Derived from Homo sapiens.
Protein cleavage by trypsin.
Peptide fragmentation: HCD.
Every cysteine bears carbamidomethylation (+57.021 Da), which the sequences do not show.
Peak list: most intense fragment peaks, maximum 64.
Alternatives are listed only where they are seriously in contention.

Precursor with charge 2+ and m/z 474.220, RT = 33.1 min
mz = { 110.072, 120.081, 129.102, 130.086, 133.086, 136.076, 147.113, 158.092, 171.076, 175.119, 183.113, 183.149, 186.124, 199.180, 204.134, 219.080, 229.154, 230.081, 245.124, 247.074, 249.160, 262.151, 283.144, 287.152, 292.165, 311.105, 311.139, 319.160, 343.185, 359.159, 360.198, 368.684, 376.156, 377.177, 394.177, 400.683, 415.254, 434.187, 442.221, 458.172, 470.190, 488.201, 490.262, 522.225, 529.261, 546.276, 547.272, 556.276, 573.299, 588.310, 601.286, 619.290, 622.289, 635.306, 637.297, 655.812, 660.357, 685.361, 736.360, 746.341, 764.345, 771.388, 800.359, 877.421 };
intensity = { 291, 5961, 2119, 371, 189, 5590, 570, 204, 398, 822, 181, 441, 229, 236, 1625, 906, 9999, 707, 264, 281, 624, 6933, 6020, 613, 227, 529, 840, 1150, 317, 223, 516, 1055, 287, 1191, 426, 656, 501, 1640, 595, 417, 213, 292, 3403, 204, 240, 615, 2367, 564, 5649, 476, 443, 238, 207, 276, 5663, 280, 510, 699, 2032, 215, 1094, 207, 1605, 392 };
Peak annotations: y1 175.119, y2 262.151, y3 377.177, y4 490.262, y5 637.297, y6 800.359, y6++ 400.683, b2 311.139, b3 458.172, y1-NH3 158.092, y2-NH3 245.124, y5-CH4SO 573.299, y5-H2O 619.290, y6-CH4SO 736.360, y6-CH4SO++ 368.684, b3-CH4SO 394.177, b5-CH4SO 622.289, a2 283.144, p-CH4SO++ 442.221, YM(ox) internal 311.105, M(ox)LD internal 376.156, imm F 120.081, imm Y 136.076
Candidate: FYM(ox)LDSR
Confidence in the match: very high, 99%
Modified residues: oxidation on M3
Intensity explained: 60%
Bond coverage: 6 of 6